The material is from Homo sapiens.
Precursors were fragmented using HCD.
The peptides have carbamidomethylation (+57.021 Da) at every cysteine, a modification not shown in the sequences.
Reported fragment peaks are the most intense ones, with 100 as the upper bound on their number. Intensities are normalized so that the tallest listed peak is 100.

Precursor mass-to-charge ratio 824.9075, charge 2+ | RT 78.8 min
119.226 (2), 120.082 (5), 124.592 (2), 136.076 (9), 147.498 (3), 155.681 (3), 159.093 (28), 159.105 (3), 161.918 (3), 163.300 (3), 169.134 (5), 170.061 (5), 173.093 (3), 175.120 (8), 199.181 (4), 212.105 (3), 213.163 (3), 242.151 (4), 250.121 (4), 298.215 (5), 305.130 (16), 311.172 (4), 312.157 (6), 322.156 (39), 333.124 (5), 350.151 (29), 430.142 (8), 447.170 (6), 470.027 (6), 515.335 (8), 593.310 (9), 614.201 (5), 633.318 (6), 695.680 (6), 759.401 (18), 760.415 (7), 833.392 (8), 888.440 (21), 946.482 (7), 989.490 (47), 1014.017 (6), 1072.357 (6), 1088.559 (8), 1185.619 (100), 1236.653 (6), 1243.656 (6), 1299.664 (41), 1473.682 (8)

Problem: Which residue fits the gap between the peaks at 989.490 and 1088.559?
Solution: Spacing 99.069 -> valine (V), residue mass 99.068.

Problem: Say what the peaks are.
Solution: y1 +R (175.120), y4 +VQL (515.335), y6 +ED (759.401), y7 +E (888.440), y8 +T (989.490), y9 +V (1088.559), y10 +P (1185.619), y10++ (593.310), y11 +N (1299.664), b2 +WY (350.151), b3-NH3 (447.170), a2 (322.156), internal NP (212.105), internal QL (242.151), internal NPV (311.172), imm Y (136.076), imm W (159.093)

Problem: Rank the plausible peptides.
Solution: WYNPVTEEDVQLR
Probability: 0.99